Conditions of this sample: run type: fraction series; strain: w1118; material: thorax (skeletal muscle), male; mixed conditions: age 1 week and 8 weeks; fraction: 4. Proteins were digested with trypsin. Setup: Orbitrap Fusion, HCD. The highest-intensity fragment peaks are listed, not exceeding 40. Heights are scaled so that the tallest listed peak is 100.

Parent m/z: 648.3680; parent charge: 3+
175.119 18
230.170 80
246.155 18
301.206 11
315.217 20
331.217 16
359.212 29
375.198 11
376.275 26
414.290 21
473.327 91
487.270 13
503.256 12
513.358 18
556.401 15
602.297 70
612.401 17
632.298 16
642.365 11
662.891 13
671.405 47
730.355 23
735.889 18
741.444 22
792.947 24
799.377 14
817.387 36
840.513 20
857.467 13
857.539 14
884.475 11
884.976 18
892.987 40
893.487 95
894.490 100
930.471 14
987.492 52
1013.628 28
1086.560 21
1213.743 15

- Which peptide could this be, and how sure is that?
  (tmt)-EQDQSLGVVERPK(tmt)
Estimated confidence: high, 99%
Other contenders: none

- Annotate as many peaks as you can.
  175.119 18 unassigned
230.170 80 intact tag
246.155 18 unassigned
301.206 11 unassigned
315.217 20 y3++
331.217 16 a1
359.212 29 b1
375.198 11 unassigned
376.275 26 y1
414.290 21 unassigned
473.327 91 y2
487.270 13 b2
503.256 12 unassigned
513.358 18 unassigned
556.401 15 unassigned
602.297 70 b3
612.401 17 y3-NH3
632.298 16 unassigned
642.365 11 precursor-H2O+++
662.891 13 y10-NH3++
671.405 47 y10++
730.355 23 b4
735.889 18 b11++
741.444 22 y4-NH3
792.947 24 y12++
799.377 14 b5-H2O
817.387 36 b5
840.513 20 y5-NH3
857.467 13 unassigned
857.539 14 y5
884.475 11 unassigned
884.976 18 unassigned
892.987 40 unassigned
893.487 95 unassigned
894.490 100 unassigned
930.471 14 b6
987.492 52 b7
1013.628 28 y7
1086.560 21 b8
1213.743 15 y9

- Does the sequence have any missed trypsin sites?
  None.